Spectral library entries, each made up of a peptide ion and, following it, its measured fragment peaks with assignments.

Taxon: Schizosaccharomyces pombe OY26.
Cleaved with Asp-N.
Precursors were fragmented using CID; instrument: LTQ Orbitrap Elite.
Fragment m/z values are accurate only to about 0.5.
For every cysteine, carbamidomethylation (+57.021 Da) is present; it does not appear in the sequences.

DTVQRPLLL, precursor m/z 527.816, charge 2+
pico 924.65 intens. 6 b8 M+1
pico 923.62 intens. 16 b8
pico 838.60 intens. 11 y7
pico 811.52 intens. 5 b7 M+1
pico 810.51 intens. 14 b7
pico 740.56 intens. 8 y6 M+1
pico 739.56 intens. 28 y6
pico 724.48 intens. 3
pico 723.46 intens. 5
pico 717.29 intens. 4
pico 713.40 intens. 4
pico 707.54 intens. 4
pico 668.89 intens. 4
pico 662.44 intens. 4
pico 641.08 intens. 4
pico 632.40 intens. 6
pico 631.56 intens. 4
pico 621.08 intens. 13
pico 618.28 intens. 4
pico 612.47 intens. 8 y5 M+1
pico 611.52 intens. 24 y5
pico 601.35 intens. 9 b5 M+1
pico 600.32 intens. 35 b5
pico 593.87 intens. 3
pico 583.38 intens. 14 b5-NH3
pico 582.37 intens. 5 b5-H2O
pico 581.72 intens. 4
pico 579.38 intens. 7
pico 573.62 intens. 4
pico 570.35 intens. 3
pico 565.69 intens. 6
pico 558.14 intens. 4
pico 551.20 intens. 4
pico 500.33 intens. 4
pico 499.31 intens. 3
pico 492.17 intens. 5
pico 491.30 intens. 6
pico 485.25 intens. 3
pico 484.09 intens. 5
pico 483.14 intens. 4
pico 482.22 intens. 6
pico 470.82 intens. 6
pico 467.15 intens. 3
pico 463.66 intens. 3
pico 462.44 intens. 100 b8(2+)
pico 456.45 intens. 10 y4 M+1
pico 455.39 intens. 30 y4
pico 453.99 intens. 10
pico 453.32 intens. 16
pico 449.01 intens. 4
pico 448.28 intens. 11
pico 444.28 intens. 5 b4
pico 439.30 intens. 6
pico 430.35 intens. 4
pico 419.87 intens. 17 y7(2+)
pico 414.13 intens. 3
pico 405.84 intens. 4
pico 384.14 intens. 7
pico 383.03 intens. 19
pico 380.99 intens. 5
pico 299.19 intens. 4
pico 298.16 intens. 13 b3-H2O
pico 245.16 intens. 8 y2
pico 217.12 intens. 4 b2
Est. probability: 0.99

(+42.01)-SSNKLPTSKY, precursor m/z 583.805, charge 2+
pico 985.56 intens. 12 b9
pico 858.59 intens. 8 b8 M+1
pico 857.41 intens. 23 b8
pico 840.44 intens. 19 b8-NH3
pico 839.27 intens. 12
pico 836.55 intens. 17 y7
pico 822.55 intens. 9
pico 770.47 intens. 20 b7
pico 753.33 intens. 8
pico 752.29 intens. 13
pico 739.95 intens. 9
pico 734.51 intens. 8
pico 709.45 intens. 18 y6 M+1
pico 708.41 intens. 53 y6
pico 690.32 intens. 8
pico 655.50 intens. 17
pico 641.39 intens. 9
pico 623.42 intens. 9
pico 596.49 intens. 23 y5 M+1
pico 595.30 intens. 81 y5
pico 559.31 intens. 11
pico 557.40 intens. 25
pico 556.36 intens. 10
pico 555.31 intens. 42 b5-H2O M+1
pico 554.33 intens. 93 b5-H2O
pico 551.15 intens. 100
pico 550.30 intens. 28
pico 548.14 intens. 19
pico 546.39 intens. 13
pico 544.73 intens. 33
pico 543.34 intens. 13
pico 540.68 intens. 8
pico 537.18 intens. 16
pico 536.26 intens. 15
pico 528.34 intens. 17
pico 527.30 intens. 40
pico 525.88 intens. 11
pico 519.23 intens. 32 y9(2+)
pico 509.38 intens. 10
pico 508.22 intens. 10
pico 502.41 intens. 37
pico 494.16 intens. 10
pico 492.40 intens. 8
pico 476.01 intens. 14 y8(2+)
pico 475.21 intens. 11
pico 466.19 intens. 11
pico 459.23 intens. 21 b4
pico 444.17 intens. 8
pico 442.13 intens. 19 b4-NH3
pico 441.21 intens. 13 b4-H2O
pico 425.71 intens. 12
pico 424.19 intens. 15
pico 423.19 intens. 13
pico 415.41 intens. 12
pico 414.15 intens. 46
pico 407.14 intens. 10
pico 406.13 intens. 12
pico 397.23 intens. 15 y3
pico 313.09 intens. 29 b3-H2O
pico 310.10 intens. 20 y2
pico 295.11 intens. 16
pico 275.06 intens. 9
pico 226.23 intens. 8
pico 216.04 intens. 25
Est. probability: 0.99